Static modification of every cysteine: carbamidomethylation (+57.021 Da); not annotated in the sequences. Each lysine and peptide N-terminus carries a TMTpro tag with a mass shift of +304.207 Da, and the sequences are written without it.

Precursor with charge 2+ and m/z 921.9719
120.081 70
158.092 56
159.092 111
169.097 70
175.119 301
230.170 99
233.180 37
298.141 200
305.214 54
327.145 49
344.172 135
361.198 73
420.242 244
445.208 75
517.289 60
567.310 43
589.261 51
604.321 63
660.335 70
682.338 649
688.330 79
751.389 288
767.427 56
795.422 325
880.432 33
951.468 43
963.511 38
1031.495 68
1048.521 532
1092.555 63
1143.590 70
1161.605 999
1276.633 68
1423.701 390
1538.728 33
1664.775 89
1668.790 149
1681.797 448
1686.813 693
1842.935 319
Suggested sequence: DFDIPAEFSGVWR
Est. probability: 0.99
Molecular formula: C80[13C]7H124N18[15N]2O24 | Calculated mass: 1841.9273 Da | Matched intensity: 76% | Bond coverage: 11 of 12 | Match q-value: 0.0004 | Protein match: Chloride intracellular channel protein 2 (CLIC2, O15247) | Protein positions: 202-214 | Protein's organism: Homo sapiens | Neutral mass: 1841.929 Da
Assignments: 1161.605 y10, 682.338 b3, 1048.521 y9, 1423.701 y12, 795.422 b4, 1842.935 prec, 175.119 y1, 751.389 y6, 420.242 b1, 298.141 internal PAE, 344.172 y2-17, 159.092 W immonium, 445.208 internal PAEF, 361.198 y2, 120.081 F immonium, 1143.590 y10-18, 169.097 internal PA, 1276.633 y11, 1031.495 y9-17, 604.321 y5, 1092.555 b7, 517.289 y4, 767.427 a4, 158.092 y1-17, 305.214 whole tag, 589.261 internal PAEFSG, 951.468 y8, 567.310 b2, 963.511 b6, 880.432 y7

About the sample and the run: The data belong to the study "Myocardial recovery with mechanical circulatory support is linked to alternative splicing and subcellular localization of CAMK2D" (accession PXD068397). The sample derives from Homo sapiens. Digestion of the proteins employed trypsin. MS/MS acquired on Q Exactive HF-X. Processing: isotope clusters collapsed and converted to charge 1; other peaks left as measured.